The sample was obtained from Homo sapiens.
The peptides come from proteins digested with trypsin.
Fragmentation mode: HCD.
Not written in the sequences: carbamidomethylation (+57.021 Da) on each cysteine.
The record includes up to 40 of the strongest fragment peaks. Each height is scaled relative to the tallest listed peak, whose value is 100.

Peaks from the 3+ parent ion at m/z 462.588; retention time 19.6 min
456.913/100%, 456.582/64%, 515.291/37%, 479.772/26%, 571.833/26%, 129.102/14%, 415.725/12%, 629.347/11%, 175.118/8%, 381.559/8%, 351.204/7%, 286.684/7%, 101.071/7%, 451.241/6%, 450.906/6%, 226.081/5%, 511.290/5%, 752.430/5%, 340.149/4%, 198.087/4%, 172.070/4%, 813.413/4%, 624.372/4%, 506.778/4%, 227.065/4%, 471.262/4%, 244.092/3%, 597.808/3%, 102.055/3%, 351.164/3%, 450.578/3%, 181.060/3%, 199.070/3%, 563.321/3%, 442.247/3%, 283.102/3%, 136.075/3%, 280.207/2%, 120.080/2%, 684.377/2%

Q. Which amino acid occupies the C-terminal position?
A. Arginine (R)

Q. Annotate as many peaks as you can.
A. y1 (175.12), y4^2 (286.68), y5^2 (351.20), y6^2 (415.73), y7^2 (479.77), y8^2 (515.29), y9^2 (571.83), y9^3 (381.56), y10^2 (629.35), b2 (244.09), y3-17 (442.25), y5-17 (684.38), y6-17 (813.41), y7-17^2 (471.26), y8-17^2 (506.78), y9-17^2 (563.32), b2-18 (226.08), b2-17 (227.07), b3-17 (340.15), b10-17^2 (597.81), a1 (101.07), p-18^3 (456.58), p-17^3 (456.91), imm. E (102.06)

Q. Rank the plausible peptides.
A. QDLAKEEIQRR (99%)